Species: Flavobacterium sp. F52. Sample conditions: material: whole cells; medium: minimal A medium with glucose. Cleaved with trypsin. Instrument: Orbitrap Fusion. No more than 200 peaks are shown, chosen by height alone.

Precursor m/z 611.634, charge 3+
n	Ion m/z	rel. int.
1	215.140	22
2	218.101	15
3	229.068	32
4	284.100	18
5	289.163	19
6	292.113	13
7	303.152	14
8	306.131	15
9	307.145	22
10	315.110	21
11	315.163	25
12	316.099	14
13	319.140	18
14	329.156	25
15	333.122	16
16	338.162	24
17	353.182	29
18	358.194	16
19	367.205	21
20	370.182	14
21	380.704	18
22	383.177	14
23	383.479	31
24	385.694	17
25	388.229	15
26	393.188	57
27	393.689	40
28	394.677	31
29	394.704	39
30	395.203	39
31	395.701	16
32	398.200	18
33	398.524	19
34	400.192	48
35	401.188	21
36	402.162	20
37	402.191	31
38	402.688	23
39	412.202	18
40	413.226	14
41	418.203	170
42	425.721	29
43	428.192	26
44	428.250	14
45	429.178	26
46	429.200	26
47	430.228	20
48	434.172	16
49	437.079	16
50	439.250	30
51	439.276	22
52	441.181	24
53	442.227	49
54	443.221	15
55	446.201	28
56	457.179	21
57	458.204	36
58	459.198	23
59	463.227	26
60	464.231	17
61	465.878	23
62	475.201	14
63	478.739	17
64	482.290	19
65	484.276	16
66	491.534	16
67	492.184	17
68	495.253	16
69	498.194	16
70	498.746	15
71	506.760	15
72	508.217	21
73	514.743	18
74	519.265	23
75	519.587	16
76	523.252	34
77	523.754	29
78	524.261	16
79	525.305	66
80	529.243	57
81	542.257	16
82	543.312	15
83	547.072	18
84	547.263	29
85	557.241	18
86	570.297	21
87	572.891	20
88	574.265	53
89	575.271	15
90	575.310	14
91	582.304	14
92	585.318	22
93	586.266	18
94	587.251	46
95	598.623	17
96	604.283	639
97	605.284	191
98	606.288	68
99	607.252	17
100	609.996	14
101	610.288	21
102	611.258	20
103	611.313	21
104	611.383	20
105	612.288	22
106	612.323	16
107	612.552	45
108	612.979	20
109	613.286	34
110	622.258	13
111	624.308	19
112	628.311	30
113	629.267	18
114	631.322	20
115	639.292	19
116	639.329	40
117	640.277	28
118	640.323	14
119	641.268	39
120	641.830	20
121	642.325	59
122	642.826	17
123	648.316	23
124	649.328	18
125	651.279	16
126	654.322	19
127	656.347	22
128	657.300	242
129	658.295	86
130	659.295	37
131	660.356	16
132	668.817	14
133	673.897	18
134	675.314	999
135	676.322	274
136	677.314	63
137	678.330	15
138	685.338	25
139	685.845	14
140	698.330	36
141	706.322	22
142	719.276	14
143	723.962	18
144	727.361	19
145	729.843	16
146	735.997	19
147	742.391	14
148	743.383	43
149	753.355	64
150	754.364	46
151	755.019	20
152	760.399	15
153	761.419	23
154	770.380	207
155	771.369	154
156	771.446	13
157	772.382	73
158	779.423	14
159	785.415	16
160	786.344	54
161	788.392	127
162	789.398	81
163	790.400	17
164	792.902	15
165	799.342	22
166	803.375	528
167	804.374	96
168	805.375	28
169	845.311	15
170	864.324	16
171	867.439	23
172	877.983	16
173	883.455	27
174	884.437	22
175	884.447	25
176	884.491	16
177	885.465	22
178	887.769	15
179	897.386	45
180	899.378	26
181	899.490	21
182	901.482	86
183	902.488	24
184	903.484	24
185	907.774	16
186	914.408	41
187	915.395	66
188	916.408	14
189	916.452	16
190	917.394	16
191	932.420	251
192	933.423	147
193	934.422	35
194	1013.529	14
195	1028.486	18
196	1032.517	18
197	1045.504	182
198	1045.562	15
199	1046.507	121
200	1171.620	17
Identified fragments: 289.163 = y2, 418.203 = y3, 604.283 = y4, 338.162 = y5++, 803.375 = y6, 402.191 = y6++, 932.420 = y7, 1045.504 = y8, 523.252 = y8++, 333.122 = b3, 446.201 = b4, 574.265 = b5, 675.314 = b6, 788.392 = b7, 901.482 = b8, 400.192 = y3-H2O, 586.266 = y4-H2O, 587.251 = y4-NH3, 329.156 = y5-H2O++, 786.344 = y6-NH3, 393.188 = y6-H2O++, 914.408 = y7-H2O, 915.395 = y7-NH3, 458.204 = y7-NH3++, 1028.486 = y8-NH3, 514.743 = y8-NH3++, 685.338 = y11-H2O++, 742.391 = y12-NH3++, 785.415 = y13-H2O++, 229.068 = b2-NH3, 315.110 = b3-H2O, 316.099 = b3-NH3, 428.192 = b4-H2O, 429.178 = b4-NH3, 557.241 = b5-NH3, 657.300 = b6-H2O, 770.380 = b7-H2O, 771.369 = b7-NH3, 883.455 = b8-H2O, 884.447 = b8-NH3, 760.399 = a7, 215.140 = int TI, 315.163 = int NSL, 430.228 = int SLQT, 442.227 = int IEQA, 443.221 = int NSLQ, 484.276 = int IIEQ, 393.689 = y6-H2O++ iso1, 523.754 = y8++ iso1, 524.261 = y8++ iso2, 575.271 = b5 iso1, 605.284 = y4 iso1, 606.288 = y4 iso2, 676.322 = b6 iso1, 685.845 = y11-H2O++ iso1, 789.398 = b7 iso1, 790.400 = b7 iso2, 804.374 = y6 iso1, 805.375 = y6 iso2, 902.488 = b8 iso1, 903.484 = b8 iso2, 933.423 = y7 iso1, 934.422 = y7 iso2, 1046.507 = y8 iso1
Sequence: MNSLQTIIEQAWENR
Confidence in the match: near certain
Modified residues: none | Intensity explained: 65% | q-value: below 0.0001 | Measured neutral mass: 1831.880 Da